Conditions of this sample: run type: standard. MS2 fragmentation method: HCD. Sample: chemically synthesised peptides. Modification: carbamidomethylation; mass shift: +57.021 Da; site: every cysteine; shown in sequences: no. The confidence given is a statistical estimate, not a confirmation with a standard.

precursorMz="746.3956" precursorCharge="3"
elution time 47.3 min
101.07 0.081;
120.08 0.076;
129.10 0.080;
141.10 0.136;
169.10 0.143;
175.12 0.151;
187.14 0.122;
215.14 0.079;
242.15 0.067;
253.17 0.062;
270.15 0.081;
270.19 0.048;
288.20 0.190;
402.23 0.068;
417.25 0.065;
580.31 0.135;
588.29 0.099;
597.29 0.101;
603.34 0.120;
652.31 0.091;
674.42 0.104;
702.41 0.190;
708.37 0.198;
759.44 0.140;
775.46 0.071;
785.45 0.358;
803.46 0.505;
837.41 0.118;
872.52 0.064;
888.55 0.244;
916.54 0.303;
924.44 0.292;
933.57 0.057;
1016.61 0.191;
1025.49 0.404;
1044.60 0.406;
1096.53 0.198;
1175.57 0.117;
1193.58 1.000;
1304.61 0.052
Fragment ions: Q immonium at 101.07 | F immonium at 120.08 | internal PA-CO at 141.10 | internal PA at 169.10 | y1 at 175.12 | internal TI-CO at 187.14 | internal TI at 215.14 | internal IQ at 242.15 | b2-NH3 at 253.17 | internal PAT at 270.15 | b2 at 270.19 | y2 at 288.20 | b6(2+) at 402.23 | y3 at 417.25 | y4 at 580.31 | y10-H2O(2+) at 588.29 | y10(2+) at 597.29 | b4 at 603.34 | y11-H2O(2+) at 652.31 | a5 at 674.42 | b5 at 702.41 | y5 at 708.37 | a6 at 775.46 | b6-H2O at 785.45 | b6 at 803.46 | y6 at 837.41 | a7 at 888.55 | b7 at 916.54 | y7 at 924.44 | a8 at 1016.61 | y8 at 1025.49 | b8 at 1044.60 | y9 at 1096.53 | y10-H2O at 1175.57 | y10 at 1193.58 | y11-NH3 at 1304.61
Match: LRWFVTIQPATSEQYELR (0.99)
PTMs: none | Formula: C103H157N27O29 | Theoretical neutral mass: 2236.1641 Da | Mass error: +0.4 ppm | Explained intensity: 95%